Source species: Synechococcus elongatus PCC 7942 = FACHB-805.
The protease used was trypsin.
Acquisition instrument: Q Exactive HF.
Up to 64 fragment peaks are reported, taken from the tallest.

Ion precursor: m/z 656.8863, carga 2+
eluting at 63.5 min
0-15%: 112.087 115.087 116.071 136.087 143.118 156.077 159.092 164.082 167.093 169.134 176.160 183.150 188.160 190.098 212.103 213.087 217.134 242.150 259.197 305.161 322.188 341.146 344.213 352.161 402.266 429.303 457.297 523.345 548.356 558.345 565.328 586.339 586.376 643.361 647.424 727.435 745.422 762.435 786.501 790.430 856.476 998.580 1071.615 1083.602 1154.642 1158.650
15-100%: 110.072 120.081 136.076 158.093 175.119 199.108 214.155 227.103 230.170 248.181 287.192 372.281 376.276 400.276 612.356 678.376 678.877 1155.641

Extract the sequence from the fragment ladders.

The precursor appears at m/z 656.8863 with charge 2+; its neutral mass is 1311.758 Da.

The y-ion series, read from the C-terminus, with a start of 19.018 (water plus a proton):
y1 376.276: +357.258 = K(+229.16)
y2 523.345: +147.069 = F
y4 727.435: +204.090 = a gap, perhaps F + G
y5 856.476: +129.041 = E
End of the y ladder to MH+: 456.29 = a gap, perhaps A + R, or L/I + N, or Q + V, after taking off the terminal +229.16

b ions in order from the N-terminus, measured from a proton (1.007):
b1 287.192: +286.185 = G with the terminal +229.16
b2 344.213: +57.021 = G
b3 457.297: +113.084 = L/I
b4 586.339: +129.042 = E
b5 643.361: +57.022 = G
b6 790.430: +147.069 = F
How far from the last b ion to MH+ minus water? 504.32 = a gap, perhaps F + K(+229.16)

Sequence matched: [TMT6plex]-GGIEGFFK[TMT6plex] (theoretical mass 1311.759 Da). The masses do not tell L from I, so that choice is not read from the ladders.

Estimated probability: 99%
Explained peaks: whole tag 230.170, imm F 120.081, b(1) 287.192, y(1) 376.276, b(4) 586.339, b(2) 344.213, a(3) 429.303, a(1) 259.197, a(6) 762.435, b(3) 457.297, b(5) 643.361, y(4) 727.435, y(2) 523.345, b(6) 790.430, y(5) 856.476, a(4) 558.345